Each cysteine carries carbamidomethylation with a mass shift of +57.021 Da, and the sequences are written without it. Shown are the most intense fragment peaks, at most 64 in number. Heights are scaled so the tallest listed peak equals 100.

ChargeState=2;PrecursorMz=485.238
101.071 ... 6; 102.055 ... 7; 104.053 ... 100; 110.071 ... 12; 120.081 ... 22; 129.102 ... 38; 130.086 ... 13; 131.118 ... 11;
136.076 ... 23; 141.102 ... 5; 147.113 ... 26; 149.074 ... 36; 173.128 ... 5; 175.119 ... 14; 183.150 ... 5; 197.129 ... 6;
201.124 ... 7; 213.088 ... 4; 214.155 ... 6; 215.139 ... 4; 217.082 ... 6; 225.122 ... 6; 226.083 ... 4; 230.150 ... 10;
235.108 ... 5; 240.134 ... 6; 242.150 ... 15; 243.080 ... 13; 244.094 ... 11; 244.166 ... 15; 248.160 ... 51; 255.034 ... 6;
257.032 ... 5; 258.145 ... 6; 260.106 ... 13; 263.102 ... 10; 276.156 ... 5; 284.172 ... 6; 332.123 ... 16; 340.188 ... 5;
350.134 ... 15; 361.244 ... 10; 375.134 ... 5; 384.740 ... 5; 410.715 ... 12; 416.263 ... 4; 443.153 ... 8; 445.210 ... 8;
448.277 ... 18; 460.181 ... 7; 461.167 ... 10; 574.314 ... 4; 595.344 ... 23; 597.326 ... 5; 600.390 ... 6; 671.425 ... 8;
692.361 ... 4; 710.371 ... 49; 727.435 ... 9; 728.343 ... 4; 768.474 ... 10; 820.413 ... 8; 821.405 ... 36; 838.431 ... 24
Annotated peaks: 147.113 = y1, 248.160 = y2, 361.244 = y3, 448.277 = y4, 595.344 = y5, 710.371 = y6, 838.431 = y7, 260.106 = b2, 375.134 = b3, 129.102 = y1-H2O, 130.086 = y1-NH3, 230.150 = y2-H2O, 692.361 = y6-H2O, 820.413 = y7-H2O, 821.405 = y7-NH3, 410.715 = y7-H2O^2, 243.080 = b2-NH3, 173.128 = int. SI-CO, 197.129 = int. IT-H2O, 201.124 = int. SI, 215.139 = int. IT, 235.108 = int. FS, 244.094 = int. QD, 263.102 = int. DF, 332.123 = int. DFS-H2O, 350.134 = int. DFS, 101.071 = imm. Q, 104.053 = imm. M, 120.081 = imm. F
Proposed peptides:
* MQDFSITK - 0.99
Modified residues: none; Theoretical neutral mass: 968.4637 Da; Source protein: Vitellinogen open beta-sheet domain-containing protein (DPMN_105046, A0A9D4HE49); Position in protein: 40-47; Observed mass: 968.461 Da; Residues the ladder does not order: none

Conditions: Sample source (organism): Dreissena rostriformis bugensis. Cleavage enzyme: trypsin. Instrument: Q Exactive HF-X.